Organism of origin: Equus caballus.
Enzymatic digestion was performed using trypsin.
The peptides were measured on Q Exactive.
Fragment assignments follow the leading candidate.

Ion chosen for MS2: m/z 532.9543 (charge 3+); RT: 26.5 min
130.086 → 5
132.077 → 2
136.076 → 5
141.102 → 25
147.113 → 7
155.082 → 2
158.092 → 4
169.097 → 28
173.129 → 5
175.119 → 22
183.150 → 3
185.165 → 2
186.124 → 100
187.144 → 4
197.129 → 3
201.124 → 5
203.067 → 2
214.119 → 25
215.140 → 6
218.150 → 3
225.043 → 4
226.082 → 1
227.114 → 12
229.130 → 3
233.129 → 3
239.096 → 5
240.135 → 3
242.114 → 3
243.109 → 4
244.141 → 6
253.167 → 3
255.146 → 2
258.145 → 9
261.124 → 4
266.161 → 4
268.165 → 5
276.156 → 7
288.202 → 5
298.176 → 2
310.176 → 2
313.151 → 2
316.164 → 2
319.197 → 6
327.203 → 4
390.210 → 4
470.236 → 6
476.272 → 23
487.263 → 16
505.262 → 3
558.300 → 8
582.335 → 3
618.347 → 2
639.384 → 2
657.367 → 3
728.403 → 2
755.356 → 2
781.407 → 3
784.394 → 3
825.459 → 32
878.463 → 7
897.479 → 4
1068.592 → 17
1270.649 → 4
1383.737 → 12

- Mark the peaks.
  175.12 is y(1) +R | 390.21 is y(4) +GSA | 487.26 is y(5) +P | 558.30 is y(6) +A | 657.37 is y(7) +V | 728.40 is y(8) +A | 825.46 is y(9) +P | 1068.59 is y(11) +SR | 1270.65 is y(13) +SD | 1383.74 is y(14) +L | 214.12 is b(2) +NV | 327.20 is b(3) +L | 158.09 is y(1)-NH3 | 229.13 is y(2)-NH3 | 316.16 is y(3)-NH3 | 470.24 is y(5)-NH3 | 310.18 is b(3)-NH3 | 186.12 is a(2) | 141.10 is internal PA-CO | 155.08 is internal PG | 169.10 is internal PA | 173.13 is internal LS-CO | 201.12 is internal LS | 203.07 is internal SD | 242.11 is internal PGS | 244.14 is internal SR | 268.17 is internal PAV | 313.15 is internal APGS

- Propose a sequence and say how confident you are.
  NVLSDSRPAVAPGSAR
Assignment confidence: almost certain, 99%

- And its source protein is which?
  Coronin (CORO1B, F7CVF5), residues 389 to 404.

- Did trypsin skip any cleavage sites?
  Zero.